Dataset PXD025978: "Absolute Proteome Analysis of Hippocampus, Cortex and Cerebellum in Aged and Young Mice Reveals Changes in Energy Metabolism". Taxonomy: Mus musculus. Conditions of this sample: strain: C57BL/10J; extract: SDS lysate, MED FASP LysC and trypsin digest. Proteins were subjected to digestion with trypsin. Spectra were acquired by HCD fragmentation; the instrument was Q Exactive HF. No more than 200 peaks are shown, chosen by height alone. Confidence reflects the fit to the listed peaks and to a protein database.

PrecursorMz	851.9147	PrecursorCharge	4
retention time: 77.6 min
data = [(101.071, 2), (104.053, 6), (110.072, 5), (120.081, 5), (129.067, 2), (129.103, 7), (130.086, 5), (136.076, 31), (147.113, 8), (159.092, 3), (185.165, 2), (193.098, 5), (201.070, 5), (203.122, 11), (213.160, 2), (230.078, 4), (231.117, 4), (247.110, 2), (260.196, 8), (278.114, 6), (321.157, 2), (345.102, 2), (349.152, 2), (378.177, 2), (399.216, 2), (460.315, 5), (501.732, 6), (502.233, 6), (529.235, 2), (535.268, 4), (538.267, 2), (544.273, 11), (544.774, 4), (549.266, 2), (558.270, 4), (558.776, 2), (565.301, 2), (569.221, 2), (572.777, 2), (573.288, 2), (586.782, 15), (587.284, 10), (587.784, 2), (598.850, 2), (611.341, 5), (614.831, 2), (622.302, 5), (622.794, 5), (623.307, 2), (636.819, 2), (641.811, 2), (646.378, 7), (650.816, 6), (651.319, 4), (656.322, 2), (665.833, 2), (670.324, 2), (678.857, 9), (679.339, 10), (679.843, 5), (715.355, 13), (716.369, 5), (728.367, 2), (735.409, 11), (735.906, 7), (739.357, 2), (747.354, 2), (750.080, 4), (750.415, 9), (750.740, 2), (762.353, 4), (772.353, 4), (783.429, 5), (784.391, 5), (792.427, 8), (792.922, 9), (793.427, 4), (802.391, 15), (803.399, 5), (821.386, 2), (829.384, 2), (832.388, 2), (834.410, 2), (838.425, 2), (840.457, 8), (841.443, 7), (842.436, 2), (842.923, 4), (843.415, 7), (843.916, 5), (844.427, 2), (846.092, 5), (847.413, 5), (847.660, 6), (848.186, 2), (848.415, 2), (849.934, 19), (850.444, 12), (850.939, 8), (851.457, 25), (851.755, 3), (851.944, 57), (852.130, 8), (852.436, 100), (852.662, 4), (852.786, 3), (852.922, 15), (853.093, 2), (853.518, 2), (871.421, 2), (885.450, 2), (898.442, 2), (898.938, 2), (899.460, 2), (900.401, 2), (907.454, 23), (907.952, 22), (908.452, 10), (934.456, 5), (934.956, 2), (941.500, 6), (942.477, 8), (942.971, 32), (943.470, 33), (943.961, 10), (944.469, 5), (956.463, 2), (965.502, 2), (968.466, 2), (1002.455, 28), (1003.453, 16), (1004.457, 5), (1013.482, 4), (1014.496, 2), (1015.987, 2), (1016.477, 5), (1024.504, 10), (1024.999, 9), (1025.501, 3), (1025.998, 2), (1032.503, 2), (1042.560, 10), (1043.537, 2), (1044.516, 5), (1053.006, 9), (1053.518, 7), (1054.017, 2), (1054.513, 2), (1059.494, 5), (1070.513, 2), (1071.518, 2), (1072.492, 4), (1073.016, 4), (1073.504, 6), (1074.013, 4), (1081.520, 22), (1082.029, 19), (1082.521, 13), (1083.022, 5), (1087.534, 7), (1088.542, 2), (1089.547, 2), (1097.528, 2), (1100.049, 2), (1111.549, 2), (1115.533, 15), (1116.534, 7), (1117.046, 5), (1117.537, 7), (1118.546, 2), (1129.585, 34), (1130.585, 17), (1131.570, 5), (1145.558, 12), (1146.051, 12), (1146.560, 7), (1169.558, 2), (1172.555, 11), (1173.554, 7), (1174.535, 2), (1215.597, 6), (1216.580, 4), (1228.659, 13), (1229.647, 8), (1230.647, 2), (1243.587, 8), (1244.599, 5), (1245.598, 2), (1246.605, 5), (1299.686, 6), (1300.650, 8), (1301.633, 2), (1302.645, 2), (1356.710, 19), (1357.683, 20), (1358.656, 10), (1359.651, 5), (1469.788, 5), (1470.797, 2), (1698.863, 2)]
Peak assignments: y1 (147.113), y2 (260.196), y4 (460.315), y6 (646.378), y7 (783.429), y8 (840.457), y9 (941.500), y10 (1042.560), y11 (1129.585), y11^2+ (565.301), y12 (1228.659), y12^2+ (614.831), y13 (1299.686), y14 (1356.710), y14^2+ (678.857), y15 (1469.788), y15^2+ (735.409), y16^2+ (792.427), y17 (1698.863), y17^2+ (849.934), y18^2+ (907.454), y19^2+ (942.971), y20^2+ (1024.504), y21^2+ (1053.006), y22^2+ (1081.520), y24^2+ (1145.558), b2 (231.117), b7 (715.355), b8 (802.391), b10 (1002.455), b10^2+ (501.732), b11 (1115.533), b11^2+ (558.270), b12 (1172.555), b12^2+ (586.782), b13 (1243.587), b13^2+ (622.302), b14^2+ (650.816), y1-H2O (129.103), y1-NH3 (130.086), y18-H2O^2+ (898.442), y19-NH3^2+ (934.456), y20-NH3^2+ (1015.987), y21-NH3^2+ (1044.516), y22-NH3^2+ (1073.016), b8-H2O (784.391), b11-H2O (1097.528), b11-H2O^2+ (549.266), b14-H2O^2+ (641.811), b15-H2O^2+ (670.324), a2 (203.122), a11 (1087.534), a13 (1215.597), precursor-H2O^4+ (847.413), precursor-NH3^4+ (847.660), int. GA-CO (101.071), int. GA (129.067), int. PC (201.070), int. N(deam)N (230.078), int. GGY (278.114), int. DN(deam)N (345.102), int. AGGY (349.152), imm. M (104.053), imm. H (110.072), imm. Y (136.076), b10^2+ 13C (502.233), b11^2+ 13C (558.776), b12^2+ 13C (587.284), b12^2+ 13C2 (587.784), b14^2+ 13C (651.319), y15^2+ 13C (735.906), y16^2+ 13C (792.922), y16^2+ 13C2 (793.427), b8 13C (803.399), y18-H2O^2+ 13C (898.938), y18^2+ 13C (907.952), y18^2+ 13C2 (908.452), y19-NH3^2+ 13C (934.956), y19^2+ 13C (943.470), b10 13C (1003.453), b10 13C2 (1004.457), y20^2+ 13C (1024.999), y20^2+ 13C2 (1025.501), y20^2+ 13C3 (1025.998), y22^2+ 13C (1082.029), y22^2+ 13C2 (1082.521), y22^2+ 13C3 (1083.022), a11 13C (1088.542), a11 13C2 (1089.547), b11 13C (1116.534), b11 13C2 (1117.537), b11 13C3 (1118.546), y11 13C (1130.585), y24^2+ 13C (1146.051), y24^2+ 13C2 (1146.560), b12 13C (1173.554), b13 13C (1244.599), b13 13C2 (1245.598), y15 13C (1470.797)
Best hit: MVGRVGDSPCIGAGGYADN(deam)NLGAVSTTGHGESILK (prob. 60%); or MVGRVGDSPCIGAGGYADNN(deam)LGAVSTTGHGESILK (prob. 40%)
Protein: Isoaspartyl peptidase/L-asparaginase (Asrgl1, Q8C0M9)